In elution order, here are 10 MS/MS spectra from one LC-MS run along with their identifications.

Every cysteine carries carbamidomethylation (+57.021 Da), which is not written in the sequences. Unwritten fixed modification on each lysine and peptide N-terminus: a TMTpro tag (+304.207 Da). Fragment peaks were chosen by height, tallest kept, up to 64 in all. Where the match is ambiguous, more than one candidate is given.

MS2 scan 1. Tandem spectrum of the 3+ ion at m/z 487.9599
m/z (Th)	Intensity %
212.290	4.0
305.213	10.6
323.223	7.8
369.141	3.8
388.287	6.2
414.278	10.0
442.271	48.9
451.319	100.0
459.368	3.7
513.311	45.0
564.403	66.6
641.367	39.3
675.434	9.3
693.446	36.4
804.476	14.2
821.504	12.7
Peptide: HAQQELK
Confidence in the match: 0.99
Could also be: none in contention
Modified residues: only the fixed ones
Precursor error: -1.2 ppm
Precursor neutral mass: 1460.858 Da
Annotation: 451.319 is y1 +K, 564.403 is y2 +L, 693.446 is y3 +E, 821.504 is y4 +Q, 442.271 is b1 +H, 513.311 is b2 +A, 641.367 is b3 +Q, 675.434 is y3-H2O, 804.476 is y4-NH3, 414.278 is a1, 305.213 is tag ion

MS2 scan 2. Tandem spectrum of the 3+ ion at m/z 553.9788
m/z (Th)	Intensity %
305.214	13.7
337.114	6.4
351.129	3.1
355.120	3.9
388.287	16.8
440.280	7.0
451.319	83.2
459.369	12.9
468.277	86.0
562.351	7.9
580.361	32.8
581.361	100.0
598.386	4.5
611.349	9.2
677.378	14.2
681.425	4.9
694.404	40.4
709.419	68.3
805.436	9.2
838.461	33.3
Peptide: YIQEQNEK
Confidence in the match: 0.99
Could also be: none in contention
Modified residues: only the fixed ones
Precursor error: +1.3 ppm
Precursor neutral mass: 1658.915 Da
Annotation: 451.319 is y1 +K, 580.361 is y2 +E, 694.404 is y3 +N, 468.277 is b1 +Y, 581.361 is b2 +I, 709.419 is b3 +Q, 838.461 is b4 +E, 562.351 is y2-H2O, 677.378 is y3-NH3, 805.436 is y4-NH3, 440.280 is a1, 681.425 is a3, 305.214 is tag ion

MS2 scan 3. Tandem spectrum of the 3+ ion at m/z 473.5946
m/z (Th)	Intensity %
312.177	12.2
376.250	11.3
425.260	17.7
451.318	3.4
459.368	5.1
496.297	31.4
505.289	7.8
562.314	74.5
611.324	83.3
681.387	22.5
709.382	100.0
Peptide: AEGFVDALHR
Confidence in the match: 0.99
Could also be: none in contention
Modified residues: only the fixed ones
Precursor error: -1.3 ppm
Precursor neutral mass: 1417.762 Da
Annotation: 312.177 is y2 +HR, 425.260 is y3 +L, 496.297 is y4 +A, 611.324 is y5 +D, 376.250 is b1 +A, 505.289 is b2 +E, 562.314 is b3 +G, 709.382 is b4 +F, 681.387 is a4

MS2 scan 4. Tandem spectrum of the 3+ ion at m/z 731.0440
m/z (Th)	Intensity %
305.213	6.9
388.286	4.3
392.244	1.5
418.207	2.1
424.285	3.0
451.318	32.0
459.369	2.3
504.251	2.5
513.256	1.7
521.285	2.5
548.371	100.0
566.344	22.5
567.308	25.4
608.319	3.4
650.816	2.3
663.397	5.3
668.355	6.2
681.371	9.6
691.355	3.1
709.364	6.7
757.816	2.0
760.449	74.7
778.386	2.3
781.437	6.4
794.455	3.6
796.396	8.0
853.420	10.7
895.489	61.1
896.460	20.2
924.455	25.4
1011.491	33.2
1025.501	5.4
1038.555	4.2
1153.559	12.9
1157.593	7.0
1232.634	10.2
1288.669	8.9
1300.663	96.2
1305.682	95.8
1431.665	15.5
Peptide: SESTSGATQFMPDPK
Confidence in the match: 0.99
Could also be: none in contention
Modified residues: only the fixed ones
Precursor error: -1.0 ppm
Precursor neutral mass: 2190.110 Da
Annotation: 451.318 is y1 +K, 548.371 is y2 +P, 663.397 is y3 +D, 760.449 is y4 +P, 1038.555 is y6 +FM, 392.244 is b1 +S, 521.285 is b2 +E, 608.319 is b3 +S, 709.364 is b4 +T, 796.396 is b5 +S, 853.420 is b6 +G, 924.455 is b7 +A, 1025.501 is b8 +T, 1153.559 is b9 +Q, 1431.665 is b11 +FM, 691.355 is b4-H2O, 778.386 is b5-H2O, 305.213 is tag ion
Probable second peptide in the scan: FDTIDDK (2+, m/z 731.41): 566.344 is y2, 567.308 is b2, 668.355 is b3, 681.371 is y3, 781.437 is b4, 794.455 is y4, 896.460 is b5, 1011.491 is b6

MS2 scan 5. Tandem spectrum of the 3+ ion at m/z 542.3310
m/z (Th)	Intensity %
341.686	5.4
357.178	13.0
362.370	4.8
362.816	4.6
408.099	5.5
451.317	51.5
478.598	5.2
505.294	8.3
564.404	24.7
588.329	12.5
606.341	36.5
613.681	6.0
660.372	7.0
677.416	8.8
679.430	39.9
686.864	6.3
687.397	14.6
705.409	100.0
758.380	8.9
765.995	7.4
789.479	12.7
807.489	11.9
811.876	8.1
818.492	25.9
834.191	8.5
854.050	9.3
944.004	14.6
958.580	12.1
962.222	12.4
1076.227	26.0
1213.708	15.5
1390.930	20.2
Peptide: EATVIQDLK
Confidence in the match: 0.99
Could also be: none in contention
Modified residues: only the fixed ones
Precursor error: +1.2 ppm
Precursor neutral mass: 1623.971 Da
Annotation: 451.317 is y1 +K, 564.404 is y2 +L, 679.430 is y3 +D, 807.489 is y4 +Q, 505.294 is b2 +EA, 606.341 is b3 +T, 705.409 is b4 +V, 818.492 is b5 +I, 789.479 is y4-H2O, 588.329 is b3-H2O, 687.397 is b4-H2O, 677.416 is a4, 357.178 is int IQD

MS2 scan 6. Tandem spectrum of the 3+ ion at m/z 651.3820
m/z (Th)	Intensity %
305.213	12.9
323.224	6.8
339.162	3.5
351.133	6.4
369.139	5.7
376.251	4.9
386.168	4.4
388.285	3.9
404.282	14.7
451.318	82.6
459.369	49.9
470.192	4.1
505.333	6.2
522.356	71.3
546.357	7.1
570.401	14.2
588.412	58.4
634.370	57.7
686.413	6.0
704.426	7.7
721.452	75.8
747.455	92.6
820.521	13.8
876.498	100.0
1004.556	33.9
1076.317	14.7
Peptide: VTELEQQVAQAK
Confidence in the match: 0.99
Could also be: none in contention
Modified residues: only the fixed ones
Precursor error: +0.3 ppm
Precursor neutral mass: 1951.124 Da
Annotation: 451.318 is y1 +K, 522.356 is y2 +A, 721.452 is y4 +AQ, 820.521 is y5 +V, 404.282 is b1 +V, 505.333 is b2 +T, 634.370 is b3 +E, 747.455 is b4 +L, 876.498 is b5 +E, 1004.556 is b6 +Q, 704.426 is y4-NH3, 386.168 is int EQQ, 305.213 is tag ion

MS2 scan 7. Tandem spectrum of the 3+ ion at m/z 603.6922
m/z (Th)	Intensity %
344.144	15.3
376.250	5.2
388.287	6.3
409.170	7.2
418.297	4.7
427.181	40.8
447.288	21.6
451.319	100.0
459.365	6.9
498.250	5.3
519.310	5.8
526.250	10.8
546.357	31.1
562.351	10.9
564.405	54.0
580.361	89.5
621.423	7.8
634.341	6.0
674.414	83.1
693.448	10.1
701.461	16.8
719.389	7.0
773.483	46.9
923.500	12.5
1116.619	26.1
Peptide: AAVQVLDDIEK
Confidence in the match: 0.99
Could also be: none in contention
Modified residues: only the fixed ones
Precursor error: +0.4 ppm
Precursor neutral mass: 1808.055 Da
Annotation: 451.319 is y1 +K, 580.361 is y2 +E, 693.448 is y3 +I, 923.500 is y5 +DD, 376.250 is b1 +A, 447.288 is b2 +A, 546.357 is b3 +V, 674.414 is b4 +Q, 773.483 is b5 +V, 1116.619 is b8 +LDD, 562.351 is y2-H2O, 344.144 is int LDD

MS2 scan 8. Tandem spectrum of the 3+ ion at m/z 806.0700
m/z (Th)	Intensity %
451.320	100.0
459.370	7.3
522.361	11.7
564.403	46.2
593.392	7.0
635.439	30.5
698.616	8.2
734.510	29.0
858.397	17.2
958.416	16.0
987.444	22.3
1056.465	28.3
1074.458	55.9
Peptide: SMDGYESYGECVVALK
Confidence in the match: 0.90
Could also be: none in contention
Modified residues: only the fixed ones
Precursor error: -2.7 ppm
Precursor neutral mass: 2415.188 Da
Annotation: 451.320 is y1 +K, 564.403 is y2 +L, 635.439 is y3 +A, 734.510 is y4 +V, 858.397 is b5, 987.444 is b6 +E, 1056.465 is b7-H2O

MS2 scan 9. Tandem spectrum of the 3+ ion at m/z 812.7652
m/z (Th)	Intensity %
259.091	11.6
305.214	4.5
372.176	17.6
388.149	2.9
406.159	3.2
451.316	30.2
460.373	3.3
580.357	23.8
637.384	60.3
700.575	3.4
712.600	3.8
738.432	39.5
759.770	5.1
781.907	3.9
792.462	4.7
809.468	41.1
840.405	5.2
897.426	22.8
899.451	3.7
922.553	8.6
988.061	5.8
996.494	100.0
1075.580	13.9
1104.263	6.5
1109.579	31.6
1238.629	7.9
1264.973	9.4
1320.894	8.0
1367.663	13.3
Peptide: EEYNGVIEEFLATGEK
Confidence in the match: 0.99
Could also be: none in contention
Modified residues: only the fixed ones
Precursor error: +0.8 ppm
Precursor neutral mass: 2435.274 Da
Annotation: 451.316 is y1 +K, 580.357 is y2 +E, 637.384 is y3 +G, 738.432 is y4 +T, 809.468 is y5 +A, 922.553 is y6 +L, 840.405 is b4, 897.426 is b5 +G, 996.494 is b6 +V, 1109.579 is b7 +I, 1238.629 is b8 +E, 1367.663 is b9 +E, 259.091 is int EE, 372.176 is int IEE, 388.149 is int EEF-H2O, 406.159 is int EEF, 305.214 is tag ion

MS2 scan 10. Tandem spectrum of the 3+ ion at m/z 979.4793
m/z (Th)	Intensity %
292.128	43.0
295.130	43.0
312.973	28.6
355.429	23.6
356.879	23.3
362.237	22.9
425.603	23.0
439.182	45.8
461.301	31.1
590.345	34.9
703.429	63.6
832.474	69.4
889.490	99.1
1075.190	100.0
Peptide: GVEIEGPLSTETNWDIAHMISGFE
Confidence in the match: 0.90
Could also be: none in contention
Modified residues: only the fixed ones
Precursor error: -2.5 ppm
Precursor neutral mass: 2935.416 Da
Annotation: 295.130 is y2 +FE, 439.182 is y4 +SG, 362.237 is b1 +G, 461.301 is b2 +V, 590.345 is b3 +E, 703.429 is b4 +I, 832.474 is b5 +E, 889.490 is b6 +G, 292.128 is int SGF

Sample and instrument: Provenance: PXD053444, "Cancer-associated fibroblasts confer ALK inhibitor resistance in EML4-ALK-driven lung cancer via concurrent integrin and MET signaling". Sample source (organism): Homo sapiens. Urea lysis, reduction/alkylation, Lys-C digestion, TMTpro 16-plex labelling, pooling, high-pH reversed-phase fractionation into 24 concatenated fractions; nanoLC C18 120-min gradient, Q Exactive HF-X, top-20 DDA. Experimental condition: run type: fraction series; extract: whole proteome (no phospho-enrichment); tmt channels: vehicle (DMSO) or ALK inhibitor (AL1), monoculture or coculture with fibroblasts, 4 replicates each; fraction: 12.